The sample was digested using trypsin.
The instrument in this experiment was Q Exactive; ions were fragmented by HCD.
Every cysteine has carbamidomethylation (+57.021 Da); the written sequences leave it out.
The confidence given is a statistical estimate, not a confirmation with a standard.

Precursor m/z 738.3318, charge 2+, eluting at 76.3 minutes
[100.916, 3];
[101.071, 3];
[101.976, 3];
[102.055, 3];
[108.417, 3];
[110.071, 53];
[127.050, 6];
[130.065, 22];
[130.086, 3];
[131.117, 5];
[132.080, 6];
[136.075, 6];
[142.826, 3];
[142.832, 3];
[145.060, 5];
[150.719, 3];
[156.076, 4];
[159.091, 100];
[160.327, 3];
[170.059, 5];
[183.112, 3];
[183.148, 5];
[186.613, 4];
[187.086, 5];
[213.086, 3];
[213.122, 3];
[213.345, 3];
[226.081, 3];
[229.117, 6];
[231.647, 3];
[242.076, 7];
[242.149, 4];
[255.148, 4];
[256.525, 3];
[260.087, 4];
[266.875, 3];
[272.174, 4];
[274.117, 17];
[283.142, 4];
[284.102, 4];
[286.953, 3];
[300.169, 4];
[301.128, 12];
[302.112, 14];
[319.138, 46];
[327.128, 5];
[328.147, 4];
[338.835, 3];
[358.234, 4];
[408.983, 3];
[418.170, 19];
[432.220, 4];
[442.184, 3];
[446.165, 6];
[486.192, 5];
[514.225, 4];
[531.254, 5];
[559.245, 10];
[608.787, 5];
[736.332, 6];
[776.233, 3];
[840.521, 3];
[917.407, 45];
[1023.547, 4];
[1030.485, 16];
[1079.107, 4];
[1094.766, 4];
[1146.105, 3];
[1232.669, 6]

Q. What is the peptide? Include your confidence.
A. GSDWLGDQNAIHY (99%)

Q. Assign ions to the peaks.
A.
101.07  Q immonium
110.07  H immonium
127.05  b2-H2O
136.08  Y immonium
145.06  b2
159.09  W immonium
242.08  b3-H2O
260.09  b3
272.17  internal WL-CO
274.12  internal DW-CO
300.17  internal WL
301.13  y2-H2O
302.11  internal DW
319.14  y2
418.17  a4
432.22  y3
446.17  b4
531.25  a5
559.25  b5
608.79  y10++
917.41  y8
1030.49  y9

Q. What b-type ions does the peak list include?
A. b2, b3, b4 and b5.

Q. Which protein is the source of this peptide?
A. Succinate dehydrogenase [ubiquinone] flavoprotein subunit, mitochondrial (Bm1936, A0A0H5S8R3), residues 130 to 142 (shared; other genes: 2).

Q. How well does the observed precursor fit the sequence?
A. The mass error is +0.9 ppm, as the calculated m/z is 738.3311.